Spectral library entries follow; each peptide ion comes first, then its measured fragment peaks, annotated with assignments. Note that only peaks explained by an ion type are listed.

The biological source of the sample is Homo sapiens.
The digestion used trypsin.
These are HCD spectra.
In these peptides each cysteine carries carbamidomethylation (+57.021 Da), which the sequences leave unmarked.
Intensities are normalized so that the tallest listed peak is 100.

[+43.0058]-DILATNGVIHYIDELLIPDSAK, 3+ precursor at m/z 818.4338
[517.26, 100] "y5",[272.12, 72] "b2",[385.21, 41] "b3",[630.35, 24] "y6",[305.18, 15] "y3"
[743.43, 14] "y7",[456.25, 13] "b4",[1035.55, 12] "y19++ isotope",[1213.66, 10] "y11",[1100.59, 9] "y10"
[244.13, 9] "a2",[1000.03, 9] "y18++ isotope",[1376.74, 8] "y12",[1513.79, 7] "y13",[1035.05, 6] "y19++"
[371.16, 6] "internal-PDSA",[499.25, 6] "y5-H2O",[357.21, 5] "a3",[757.40, 5] "y13++",[201.12, 5] "y2-NH3"
[999.53, 4] "y18++",[985.56, 4] "y9",[856.53, 4] "y8",[300.12, 4] "internal-PDS",[1598.79, 4] "b14 isotope"
[1026.53, 4] "y19-NH3++",[213.09, 4] "internal-PD",[539.28, 4] "b10++",[199.18, 4] "internal-IL-CO",[1597.79, 4] "b14"
[1240.64, 3] "b11",[420.21, 3] "y4",[891.98, 3] "y16++",[557.30, 3] "b5",[227.18, 3] "internal-IL"
[358.16, 3] "internal-IDE"
Est. probability: 0.99